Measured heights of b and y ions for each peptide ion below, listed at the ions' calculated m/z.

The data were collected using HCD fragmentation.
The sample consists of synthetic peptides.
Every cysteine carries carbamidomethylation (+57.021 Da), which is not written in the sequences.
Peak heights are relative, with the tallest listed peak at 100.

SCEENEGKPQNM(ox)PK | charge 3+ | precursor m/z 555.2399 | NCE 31
m/z 244.17, Int. 12 <y2>
m/z 248.07, Int. 46 <b2>
m/z 365.68, Int. 23 <y6 2+>
m/z 377.11, Int. 9 <b3>
m/z 429.73, Int. 3 <y7 2+>
m/z 458.24, Int. 15 <y8 2+>
m/z 505.24, Int. 5 <y4>
m/z 506.16, Int. 3 <b4>
m/z 522.76, Int. 8 <y9 2+>
m/z 579.78, Int. 38 <y10 2+>
m/z 633.30, Int. 4 <y5>
m/z 644.30, Int. 48 <y11 2+>
m/z 708.82, Int. 100 <y12 2+>
m/z 730.36, Int. 94 <y6>
m/z 788.84, Int. 7 <y13 2+>
m/z 858.45, Int. 3 <y7>
m/z 915.47, Int. 9 <y8>

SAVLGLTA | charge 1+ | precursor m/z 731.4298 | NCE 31
m/z 159.08, Int. 17 <b2>
m/z 191.10, Int. 30 <y2>
m/z 258.14, Int. 100 <b3>
m/z 371.23, Int. 9 <b4>
m/z 428.25, Int. 55 <b5>
m/z 474.29, Int. 11 <y5>
m/z 541.33, Int. 20 <b6>
m/z 642.38, Int. 9 <b7>

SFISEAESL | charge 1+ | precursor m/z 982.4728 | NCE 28
m/z 132.10, Int. 5 <y1>
m/z 219.13, Int. 28 <y2>
m/z 235.11, Int. 100 <b2>
m/z 348.19, Int. 82 <b3>
m/z 419.21, Int. 17 <y4>
m/z 435.22, Int. 40 <b4>
m/z 548.26, Int. 26 <y5>
m/z 564.27, Int. 43 <b5>
m/z 635.30, Int. 92 <b6>
m/z 748.37, Int. 10 <y7>
m/z 764.35, Int. 39 <b7>
m/z 851.38, Int. 18 <b8>

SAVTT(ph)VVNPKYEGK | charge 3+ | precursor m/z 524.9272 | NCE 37
m/z 147.11, Int. 23 <y1>
m/z 159.08, Int. 62 <b2>
m/z 204.13, Int. 40 <y2>
m/z 258.14, Int. 15 <b3>
m/z 333.18, Int. 12 <y3>
m/z 359.19, Int. 5 <b4>
m/z 361.20, Int. 15 <y6 2+>
m/z 418.22, Int. 10 <y7 2+>
m/z 467.75, Int. 12 <y8 2+>
m/z 496.24, Int. 32 <y4>
m/z 517.29, Int. 10 <y9 2+>
m/z 624.34, Int. 16 <y5>
m/z 658.32, Int. 6 <y11 2+>
m/z 721.39, Int. 100 <y6>
m/z 835.43, Int. 65 <y7>
m/z 934.50, Int. 57 <y8>
m/z 1033.57, Int. 12 <y9>

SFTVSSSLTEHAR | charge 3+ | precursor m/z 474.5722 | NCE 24
m/z 175.12, Int. 3 <y1>
m/z 192.11, Int. 2 <y3 2+>
m/z 235.11, Int. 32 <b2>
m/z 246.16, Int. 4 <y2>
m/z 307.16, Int. 3 <y5 2+>
m/z 336.16, Int. 10 <b3>
m/z 363.70, Int. 2 <y6 2+>
m/z 383.21, Int. 8 <y3>
m/z 407.21, Int. 5 <y7 2+>
m/z 450.73, Int. 13 <y8 2+>
m/z 494.25, Int. 80 <y9 2+>
m/z 512.26, Int. 9 <y4>
m/z 543.78, Int. 37 <y10 2+>
m/z 594.30, Int. 100 <y11 2+>
m/z 613.31, Int. 21 <y5>
m/z 667.84, Int. 2 <y12 2+>
m/z 726.39, Int. 7 <y6>
m/z 813.42, Int. 7 <y7>
m/z 900.45, Int. 7 <y8>
m/z 987.49, Int. 27 <y9>

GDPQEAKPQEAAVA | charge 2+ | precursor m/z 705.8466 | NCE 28
m/z 173.06, Int. 2 <b2>
m/z 189.12, Int. 47 <y2>
m/z 260.16, Int. 6 <y3>
m/z 270.11, Int. 3 <b3>
m/z 331.20, Int. 2 <y4>
m/z 398.17, Int. 10 <b4>
m/z 460.24, Int. 2 <y5>
m/z 527.21, Int. 29 <b5>
m/z 540.75, Int. 15 <b10 2+>
m/z 576.27, Int. 74 <b11 2+>
m/z 598.25, Int. 56 <b6>
m/z 611.79, Int. 100 <b12 2+>
m/z 619.82, Int. 59 <y12 2+>
m/z 661.32, Int. 28 <b13 2+>
m/z 685.35, Int. 11 <y7>
m/z 726.34, Int. 8 <b7>
m/z 813.45, Int. 12 <y8>
m/z 823.39, Int. 2 <b8>
m/z 884.48, Int. 13 <y9>
m/z 951.45, Int. 6 <b9>
m/z 1013.53, Int. 14 <y10>
m/z 1080.50, Int. 10 <b10>
m/z 1141.58, Int. 2 <y11>
m/z 1151.53, Int. 17 <b11>
m/z 1222.57, Int. 69 <b12>

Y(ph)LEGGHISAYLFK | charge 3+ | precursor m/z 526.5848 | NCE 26
m/z 147.11, Int. 14 <y1>
m/z 294.18, Int. 12 <y2>
m/z 357.12, Int. 21 <b2>
m/z 407.27, Int. 3 <y3>
m/z 489.77, Int. 5 <y8 2+>
m/z 518.28, Int. 4 <y9 2+>
m/z 546.80, Int. 84 <y10 2+>
m/z 570.33, Int. 4 <y4>
m/z 611.32, Int. 100 <y11 2+>
m/z 667.86, Int. 21 <y12 2+>
m/z 728.40, Int. 19 <y6>
m/z 841.48, Int. 5 <y7>

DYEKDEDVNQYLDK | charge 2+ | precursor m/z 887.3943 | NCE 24
m/z 147.11, Int. 30 <y1>
m/z 262.14, Int. 45 <y2>
m/z 279.10, Int. 27 <b2>
m/z 375.22, Int. 33 <y3>
m/z 408.14, Int. 28 <b3>
m/z 536.24, Int. 8 <b4>
m/z 538.29, Int. 33 <y4>
m/z 618.75, Int. 8 <b10 2+>
m/z 651.26, Int. 30 <b5>
m/z 666.35, Int. 14 <y5>
m/z 683.83, Int. 84 <y11 2+>
m/z 700.29, Int. 5 <b11 2+>
m/z 748.35, Int. 65 <y12 2+>
m/z 780.39, Int. 39 <y6>
m/z 814.34, Int. 2 <b13 2+>
m/z 829.88, Int. 100 <y13 2+>
m/z 895.33, Int. 47 <b7>
m/z 994.48, Int. 39 <y8>
m/z 1108.44, Int. 9 <b9>
m/z 1123.53, Int. 33 <y9>
m/z 1236.50, Int. 17 <b10>
m/z 1238.55, Int. 79 <y10>
m/z 1366.65, Int. 13 <y11>
m/z 1399.56, Int. 9 <b11>
m/z 1495.69, Int. 6 <y12>
m/z 1512.65, Int. 11 <b12>
m/z 1627.68, Int. 11 <b13>

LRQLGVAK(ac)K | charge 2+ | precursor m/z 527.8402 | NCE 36
m/z 147.11, Int. 56 <y1>
m/z 244.17, Int. 4 <y4 2+>
m/z 270.19, Int. 11 <b2>
m/z 317.22, Int. 72 <y2>
m/z 388.26, Int. 28 <y3>
m/z 398.25, Int. 10 <b3>
m/z 471.30, Int. 4 <y8 2+>
m/z 487.32, Int. 3 <y4>
m/z 511.34, Int. 11 <b4>
m/z 544.35, Int. 14 <y5>
m/z 568.36, Int. 23 <b5>
m/z 657.43, Int. 8 <y6>
m/z 667.42, Int. 56 <b6>
m/z 738.46, Int. 100 <b7>
m/z 785.49, Int. 5 <y7>
m/z 908.57, Int. 53 <b8>

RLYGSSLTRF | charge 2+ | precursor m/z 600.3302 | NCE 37
m/z 166.09, Int. 31 <y1>
m/z 270.19, Int. 14 <b2>
m/z 322.19, Int. 14 <y2>
m/z 423.24, Int. 12 <y3>
m/z 433.26, Int. 10 <b3>
m/z 439.74, Int. 13 <b8 2+>
m/z 490.28, Int. 8 <b4>
m/z 517.79, Int. 94 <b9 2+>
m/z 536.32, Int. 8 <y4>
m/z 577.31, Int. 28 <b5>
m/z 623.35, Int. 11 <y5>
m/z 664.34, Int. 100 <b6>
m/z 710.38, Int. 12 <y6>
m/z 767.40, Int. 48 <y7>
m/z 777.43, Int. 69 <b7>
m/z 878.47, Int. 42 <b8>
m/z 930.47, Int. 79 <y8>
m/z 1043.55, Int. 50 <y9>